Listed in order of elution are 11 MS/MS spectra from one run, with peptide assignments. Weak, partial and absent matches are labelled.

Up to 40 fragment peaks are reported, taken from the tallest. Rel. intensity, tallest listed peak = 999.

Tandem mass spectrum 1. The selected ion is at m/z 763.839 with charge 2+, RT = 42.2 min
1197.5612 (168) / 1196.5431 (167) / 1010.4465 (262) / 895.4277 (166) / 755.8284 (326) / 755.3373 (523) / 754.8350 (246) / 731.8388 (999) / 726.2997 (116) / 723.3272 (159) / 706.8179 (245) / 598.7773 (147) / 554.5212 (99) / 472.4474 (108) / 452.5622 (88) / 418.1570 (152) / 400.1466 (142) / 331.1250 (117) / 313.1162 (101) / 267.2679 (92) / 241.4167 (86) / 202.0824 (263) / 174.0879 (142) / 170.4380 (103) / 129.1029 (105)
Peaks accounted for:
731.8388  prec-CH4SO++
755.3373  prec-NH3++
202.0824  b2+
1010.4465  y9+
754.8350  prec-H2O++
706.8179  y13++
1196.5431  y11+
895.4277  y8+
418.1570  b4+
598.7773  y11++
400.1466  b4-H2O+
174.0879  a2+
331.1250  b3+
129.1029  y1-H2O+
313.1162  b3-H2O+
Peptide call: NSESVDNKSM[Oxidation]GSQK
Certainty: 90%

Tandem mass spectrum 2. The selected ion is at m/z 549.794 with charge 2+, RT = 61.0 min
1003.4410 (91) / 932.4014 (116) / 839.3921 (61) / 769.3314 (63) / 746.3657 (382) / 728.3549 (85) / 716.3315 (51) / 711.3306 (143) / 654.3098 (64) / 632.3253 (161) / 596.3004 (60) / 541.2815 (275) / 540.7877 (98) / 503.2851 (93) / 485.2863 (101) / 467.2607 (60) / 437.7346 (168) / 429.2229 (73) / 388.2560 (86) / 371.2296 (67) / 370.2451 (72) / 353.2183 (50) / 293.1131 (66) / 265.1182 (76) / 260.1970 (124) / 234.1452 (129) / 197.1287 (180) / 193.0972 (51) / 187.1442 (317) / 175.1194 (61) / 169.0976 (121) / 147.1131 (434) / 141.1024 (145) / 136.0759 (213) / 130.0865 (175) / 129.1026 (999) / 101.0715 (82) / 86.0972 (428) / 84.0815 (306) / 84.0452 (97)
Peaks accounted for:
129.1026  y1-H2O+
147.1131  y1+
86.0972  L/I immonium
746.3657  y6+
84.0815  K-NH3 immonium
541.2815  prec-NH3++
197.1287  a2+
130.0865  y1-NH3+
437.7346  y7++
632.3253  y5+
711.3306  b6+
260.1970  y2+
540.7877  prec-H2O++
84.0452  a1+
503.2851  y4+
388.2560  y3+
728.3549  y6-H2O+
101.0715  Q immonium
429.2229  y7-NH3++
370.2451  y3-H2O+
371.2296  y3-NH3+
839.3921  b7+
467.2607  b4+
596.3004  b5+
353.2183  b3+
Peptide call: [Gln->pyro-Glu]-QIKNEDQLK
Certainty: 99%

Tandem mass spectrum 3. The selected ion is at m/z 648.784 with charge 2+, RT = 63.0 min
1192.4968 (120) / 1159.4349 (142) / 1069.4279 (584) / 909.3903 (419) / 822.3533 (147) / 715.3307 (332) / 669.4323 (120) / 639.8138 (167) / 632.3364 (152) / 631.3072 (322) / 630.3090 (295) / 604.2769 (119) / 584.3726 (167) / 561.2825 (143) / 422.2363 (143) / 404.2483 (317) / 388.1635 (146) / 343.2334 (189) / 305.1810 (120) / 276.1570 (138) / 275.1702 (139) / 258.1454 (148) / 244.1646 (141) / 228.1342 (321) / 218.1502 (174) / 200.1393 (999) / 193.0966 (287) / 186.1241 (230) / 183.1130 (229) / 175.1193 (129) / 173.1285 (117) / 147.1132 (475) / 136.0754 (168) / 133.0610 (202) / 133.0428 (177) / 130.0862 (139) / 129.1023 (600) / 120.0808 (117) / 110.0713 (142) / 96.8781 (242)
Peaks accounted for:
200.1393  a2+
129.1023  y1-H2O+
1069.4279  y9+
147.1132  y1+
909.3903  y8+
228.1342  b2+
133.0428  C(cam) immonium
258.1454  y2-H2O+
822.3533  y7+
388.1635  b3+
561.2825  y5+
130.0862  y1-NH3+
276.1570  y2+
Peptide call: NLC[Carbamidomethyl]STC[Carbamidomethyl]GLDEK
Certainty: 99%

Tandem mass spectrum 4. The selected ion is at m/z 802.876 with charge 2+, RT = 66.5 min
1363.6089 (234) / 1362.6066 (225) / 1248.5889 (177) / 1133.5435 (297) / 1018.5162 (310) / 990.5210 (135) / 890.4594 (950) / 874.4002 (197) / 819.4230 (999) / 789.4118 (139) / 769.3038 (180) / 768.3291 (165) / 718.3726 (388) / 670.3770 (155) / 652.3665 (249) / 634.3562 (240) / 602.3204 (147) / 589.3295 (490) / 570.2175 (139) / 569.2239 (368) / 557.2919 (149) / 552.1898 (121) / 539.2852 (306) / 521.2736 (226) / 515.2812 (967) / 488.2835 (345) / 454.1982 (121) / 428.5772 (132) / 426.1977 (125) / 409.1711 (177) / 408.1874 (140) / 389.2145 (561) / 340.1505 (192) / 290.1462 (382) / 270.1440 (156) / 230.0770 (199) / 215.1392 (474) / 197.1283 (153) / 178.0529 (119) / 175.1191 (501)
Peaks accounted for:
819.4230  y7+
890.4594  y8+
389.2145  y3+
175.1191  y1+
589.3295  y5+
215.1392  a2+
718.3726  y6+
290.1462  y2+
569.2239  b5-H2O+
488.2835  y4+
1018.5162  y9+
1133.5435  y10+
1363.6089  y12+ iso1
1362.6066  y12+
230.0770  internal DN
340.1505  b3-H2O+
769.3038  b7-NH3+
454.1982  b4-H2O+
Peptide call: ELDNDQATETVVDR
Certainty: 99%

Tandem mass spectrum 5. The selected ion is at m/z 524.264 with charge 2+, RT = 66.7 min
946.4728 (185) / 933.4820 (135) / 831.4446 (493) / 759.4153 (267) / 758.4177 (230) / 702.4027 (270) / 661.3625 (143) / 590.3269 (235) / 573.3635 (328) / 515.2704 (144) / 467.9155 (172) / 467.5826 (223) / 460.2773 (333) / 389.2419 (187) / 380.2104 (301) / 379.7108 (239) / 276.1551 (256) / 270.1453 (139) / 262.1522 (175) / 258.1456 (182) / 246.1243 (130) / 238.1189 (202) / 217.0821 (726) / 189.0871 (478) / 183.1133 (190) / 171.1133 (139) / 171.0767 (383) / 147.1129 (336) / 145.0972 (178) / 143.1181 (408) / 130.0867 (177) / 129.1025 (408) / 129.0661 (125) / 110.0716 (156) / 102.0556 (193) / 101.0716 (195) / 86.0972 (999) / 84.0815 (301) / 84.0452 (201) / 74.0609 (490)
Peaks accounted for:
86.0972  L/I immonium
217.0821  b2+
831.4446  y7+
74.0609  a1+
189.0871  a2+
129.1025  y1-H2O+
147.1129  y1+
460.2773  y4+
573.3635  y5+
84.0815  K-NH3 immonium
702.4027  y6+
276.1551  y2+
84.0452  E-H2O immonium
102.0556  E immonium
389.2419  y3+
946.4728  y8+
258.1456  y2-H2O+
130.0867  y1-NH3+
Peptide call: TDEELAIEK
Certainty: 99%

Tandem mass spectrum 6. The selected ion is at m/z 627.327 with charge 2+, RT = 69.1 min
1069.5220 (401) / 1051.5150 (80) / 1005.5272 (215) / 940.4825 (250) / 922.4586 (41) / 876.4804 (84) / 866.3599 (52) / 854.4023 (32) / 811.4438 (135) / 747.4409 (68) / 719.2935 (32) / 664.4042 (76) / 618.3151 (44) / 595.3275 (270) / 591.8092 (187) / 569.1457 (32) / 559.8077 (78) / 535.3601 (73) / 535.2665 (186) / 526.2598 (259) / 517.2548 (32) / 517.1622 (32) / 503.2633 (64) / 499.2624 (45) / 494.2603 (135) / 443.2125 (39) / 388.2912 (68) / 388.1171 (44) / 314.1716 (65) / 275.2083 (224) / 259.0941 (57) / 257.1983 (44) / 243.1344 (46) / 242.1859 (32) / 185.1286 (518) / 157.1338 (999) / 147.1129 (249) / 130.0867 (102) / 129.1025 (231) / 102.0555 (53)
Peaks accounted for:
157.1338  a2+
185.1286  b2+
1069.5220  y8+
595.3275  prec-CH4SO++
526.2598  y8-H2O++
940.4825  y7+
147.1129  y1+
129.1025  y1-H2O+
275.2083  y2+
1005.5272  y8-CH4SO+
591.8092  y9++
535.2665  y8++
811.4438  y6+
130.0867  y1-NH3+
876.4804  y7-CH4SO+
1051.5150  y8-H2O+
559.8077  y9-CH4SO++
664.4042  y5+
535.3601  y4+
388.2912  y3+
747.4409  y6-CH4SO+
314.1716  b3+
503.2633  y8-CH4SO++
259.0941  internal EE
102.0555  E immonium
866.3599  b7+
243.1344  internal LE
257.1983  y2-H2O+
443.2125  b4+
242.1859  internal IK
719.2935  b6+
Peptide call: ALEEM[Oxidation]EFIKK
Certainty: 99%

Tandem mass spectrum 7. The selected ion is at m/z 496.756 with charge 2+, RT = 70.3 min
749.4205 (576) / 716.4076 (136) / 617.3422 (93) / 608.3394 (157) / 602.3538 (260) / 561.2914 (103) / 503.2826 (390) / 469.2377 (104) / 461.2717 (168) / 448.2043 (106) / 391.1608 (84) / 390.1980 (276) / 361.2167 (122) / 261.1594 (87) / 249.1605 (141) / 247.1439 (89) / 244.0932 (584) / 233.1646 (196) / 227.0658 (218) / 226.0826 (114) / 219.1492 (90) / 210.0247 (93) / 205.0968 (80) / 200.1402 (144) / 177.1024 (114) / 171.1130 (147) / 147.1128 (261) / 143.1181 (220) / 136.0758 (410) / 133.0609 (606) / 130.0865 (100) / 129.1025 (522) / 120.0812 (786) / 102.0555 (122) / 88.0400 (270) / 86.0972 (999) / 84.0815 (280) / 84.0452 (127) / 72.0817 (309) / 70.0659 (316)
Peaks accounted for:
86.0972  L/I immonium
120.0812  F immonium
244.0932  b2+
749.4205  y6+
129.1025  y1-H2O+
503.2826  y4+
72.0817  V immonium
84.0815  K-NH3 immonium
390.1980  y3+
88.0400  a1+
147.1128  y1+
602.3538  y5+
227.0658  b2-NH3+
84.0452  E-H2O immonium
102.0555  E immonium
226.0826  b2-H2O+
130.0865  y1-NH3+
219.1492  internal FV-CO
247.1439  internal FV
391.1608  b3+
Peptide call: DQFVINEK
Certainty: 99%

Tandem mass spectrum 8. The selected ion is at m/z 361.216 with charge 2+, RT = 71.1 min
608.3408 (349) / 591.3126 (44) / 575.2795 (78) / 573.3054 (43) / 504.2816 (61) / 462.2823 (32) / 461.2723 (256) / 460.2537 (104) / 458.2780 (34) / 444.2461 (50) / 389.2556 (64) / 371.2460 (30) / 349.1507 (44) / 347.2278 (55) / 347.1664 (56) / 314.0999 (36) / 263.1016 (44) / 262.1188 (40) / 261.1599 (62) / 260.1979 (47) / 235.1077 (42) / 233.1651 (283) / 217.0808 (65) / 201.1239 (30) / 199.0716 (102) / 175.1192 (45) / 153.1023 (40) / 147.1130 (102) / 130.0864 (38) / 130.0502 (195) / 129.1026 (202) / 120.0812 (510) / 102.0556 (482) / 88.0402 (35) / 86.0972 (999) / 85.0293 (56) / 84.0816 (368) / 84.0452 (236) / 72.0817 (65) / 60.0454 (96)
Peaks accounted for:
86.0972  L/I immonium
120.0812  F immonium
84.0816  K-NH3 immonium
608.3408  y6+
129.1026  y1-H2O+
147.1130  y1+
60.0454  S immonium
591.3126  y6-NH3+
153.1023  b2-H2O+
130.0864  y1-NH3+
Peptide call: LGGIFSK
Certainty: 40%
Alternative assignments: LGGLFSK, 40%
The I/L forms fit the peaks equally well.

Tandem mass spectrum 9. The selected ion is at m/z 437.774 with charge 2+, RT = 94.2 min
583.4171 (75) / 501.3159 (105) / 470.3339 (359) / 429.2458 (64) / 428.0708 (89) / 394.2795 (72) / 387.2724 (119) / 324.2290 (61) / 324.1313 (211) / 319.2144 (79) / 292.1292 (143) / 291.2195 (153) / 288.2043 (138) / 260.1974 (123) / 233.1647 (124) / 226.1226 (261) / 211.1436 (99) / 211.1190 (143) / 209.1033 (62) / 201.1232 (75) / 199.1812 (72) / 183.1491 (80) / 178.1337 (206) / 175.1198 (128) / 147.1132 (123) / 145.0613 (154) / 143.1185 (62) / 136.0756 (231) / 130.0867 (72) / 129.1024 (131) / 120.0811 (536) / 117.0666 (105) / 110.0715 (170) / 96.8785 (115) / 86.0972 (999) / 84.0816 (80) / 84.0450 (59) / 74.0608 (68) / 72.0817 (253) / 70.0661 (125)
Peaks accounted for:
86.0972  L/I immonium
120.0811  F immonium
470.3339  y4+
145.0613  b2+
292.1292  b3+
129.1024  y1-H2O+
70.0661  P immonium
147.1132  y1+
260.1974  y2+
117.0666  a2+
211.1436  internal IP
84.0816  K-NH3 immonium
183.1491  internal IP-CO
583.4171  y5+
130.0867  y1-NH3+
324.2290  internal IPI
Peptide call: SGFIPILK
Certainty: 99%

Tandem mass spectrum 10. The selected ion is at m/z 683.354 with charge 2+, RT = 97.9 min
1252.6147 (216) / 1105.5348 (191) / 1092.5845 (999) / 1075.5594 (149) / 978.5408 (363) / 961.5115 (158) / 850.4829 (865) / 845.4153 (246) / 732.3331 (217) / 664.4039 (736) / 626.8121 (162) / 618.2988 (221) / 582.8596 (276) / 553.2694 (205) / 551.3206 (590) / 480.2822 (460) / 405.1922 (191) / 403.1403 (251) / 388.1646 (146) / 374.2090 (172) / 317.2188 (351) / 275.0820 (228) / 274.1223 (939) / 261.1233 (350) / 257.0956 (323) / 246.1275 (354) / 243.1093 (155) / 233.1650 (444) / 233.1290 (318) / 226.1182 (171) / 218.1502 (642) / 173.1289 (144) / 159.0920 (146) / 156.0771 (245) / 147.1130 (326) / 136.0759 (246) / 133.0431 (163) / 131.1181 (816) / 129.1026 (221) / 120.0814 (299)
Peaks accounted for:
1092.5845  y9+
274.1223  b2+
850.4829  y7+
664.4039  y6+
218.1502  y2+
551.3206  y5+
480.2822  y4+
978.5408  y8+
246.1275  a2+
317.2188  y3+
147.1130  y1+
403.1403  internal C[Carbamidomethyl]NQ
136.0759  Y immonium
275.0820  internal C[Carbamidomethyl]N
618.2988  y10-NH3++
129.1026  y1-H2O+
1252.6147  y10+
133.0431  C(cam) immonium
626.8121  y10++
961.5115  y8-NH3+
243.1093  internal NQ
1075.5594  y9-NH3+
159.0920  W immonium
388.1646  b3+
Peptide call: IC[Carbamidomethyl]NQWLAYVAK
Certainty: 99%

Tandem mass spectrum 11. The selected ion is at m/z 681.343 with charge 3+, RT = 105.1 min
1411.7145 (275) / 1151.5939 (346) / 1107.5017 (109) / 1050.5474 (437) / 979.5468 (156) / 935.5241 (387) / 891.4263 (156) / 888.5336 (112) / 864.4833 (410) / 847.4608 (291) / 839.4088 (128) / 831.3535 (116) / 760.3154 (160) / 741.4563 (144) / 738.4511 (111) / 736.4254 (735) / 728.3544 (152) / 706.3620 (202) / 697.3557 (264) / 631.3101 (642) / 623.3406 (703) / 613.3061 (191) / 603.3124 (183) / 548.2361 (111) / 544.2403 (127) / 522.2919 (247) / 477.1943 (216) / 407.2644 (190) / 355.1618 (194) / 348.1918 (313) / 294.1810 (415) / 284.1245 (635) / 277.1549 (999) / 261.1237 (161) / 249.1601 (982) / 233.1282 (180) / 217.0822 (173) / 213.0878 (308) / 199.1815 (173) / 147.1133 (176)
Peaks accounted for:
277.1549  b2+
249.1601  a2+
736.4254  y6+
623.3406  y5+
631.3101  b6+
284.1245  internal APD
1050.5474  y9+
294.1810  y2+
864.4833  y7+
935.5241  y8+
1151.5939  y10+
348.1918  b3+
213.0878  internal PD
847.4608  y7-NH3+
1411.7145  y12+
697.3557  y12-H2O++
522.2919  y4+
706.3620  y12++
355.1618  internal APDA
407.2644  y3+
603.3124  a6+
233.1282  internal PY-CO
147.1133  y1+
217.0822  internal TD
261.1237  internal PY
891.4263  b8+
839.4088  y15-NH3++
544.2403  internal PDAPY
548.2361  internal PYTDA
1107.5017  b10+
Peptide call: LYAPDAPYTDAQLTDIFK
Certainty: 99%

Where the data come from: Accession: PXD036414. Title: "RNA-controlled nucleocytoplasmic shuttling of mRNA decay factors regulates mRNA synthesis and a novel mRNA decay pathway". The origin of the sample is Saccharomyces cerevisiae. The study asks how nucleocytoplasmic shuttling of the yeast mRNA decay factor Xrn1, imported by the karyopherin Kap120 through two nuclear localization sequences, controls mRNA synthesis and decay. Proteomics runs profile the interactome of FLAG-tagged Xrn1 purified from yeast. The sample was digested using trypsin. Setup: Q Exactive, HCD.